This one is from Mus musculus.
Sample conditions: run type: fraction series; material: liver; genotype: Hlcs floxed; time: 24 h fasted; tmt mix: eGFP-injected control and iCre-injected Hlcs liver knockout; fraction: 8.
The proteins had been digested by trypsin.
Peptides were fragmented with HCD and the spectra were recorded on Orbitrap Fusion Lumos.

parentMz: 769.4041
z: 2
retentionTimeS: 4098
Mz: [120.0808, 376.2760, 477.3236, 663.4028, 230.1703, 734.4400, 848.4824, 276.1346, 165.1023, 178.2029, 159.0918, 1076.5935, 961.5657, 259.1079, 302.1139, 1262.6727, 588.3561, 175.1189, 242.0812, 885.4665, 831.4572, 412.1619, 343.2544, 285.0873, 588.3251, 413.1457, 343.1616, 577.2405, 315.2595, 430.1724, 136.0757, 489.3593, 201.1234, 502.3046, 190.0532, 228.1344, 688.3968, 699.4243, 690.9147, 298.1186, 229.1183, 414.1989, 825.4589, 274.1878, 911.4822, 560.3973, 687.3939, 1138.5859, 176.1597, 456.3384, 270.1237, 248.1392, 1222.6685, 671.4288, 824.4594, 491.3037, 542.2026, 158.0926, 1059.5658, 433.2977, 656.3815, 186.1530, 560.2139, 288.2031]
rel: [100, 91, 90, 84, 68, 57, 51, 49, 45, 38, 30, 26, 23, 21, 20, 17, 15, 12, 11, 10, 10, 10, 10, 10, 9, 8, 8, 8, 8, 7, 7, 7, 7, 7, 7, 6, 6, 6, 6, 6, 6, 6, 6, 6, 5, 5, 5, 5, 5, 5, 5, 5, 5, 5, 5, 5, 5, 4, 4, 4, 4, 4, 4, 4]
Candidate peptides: {"FQWDLNAWTK(+229.16)": 0.99}
Elemental formula: C71[13C]4H105N16[15N]O18
Calculated mass: 1536.7928 Da
Explained intensity: 71%
Source protein: Transcription intermediary factor 1-beta (Trim28, Q62318)
Position in protein: 392-401
Taxon: Mus musculus
Residues whose order the peaks leave open: F1-Q2
Peak annotations:
  376.28 y1
  477.32 y2
  663.40 y3
  734.44 y4
  848.48 y5
  961.57 y6
  1076.59 y7
  1262.67 y8
  276.13 b2
  577.24 b4
  831.46 y5-17
  1059.57 y7-17
  259.11 b2-17
  560.21 b4-17
  248.14 a2
  201.12 DL-28 internal
  228.13 LN internal
  229.12 DL internal
  302.11 WD internal
  343.16 DLN internal
  414.20 DLNA internal
  430.17 QWD internal
  120.08 imm F
  159.09 imm W
  230.17 whole tag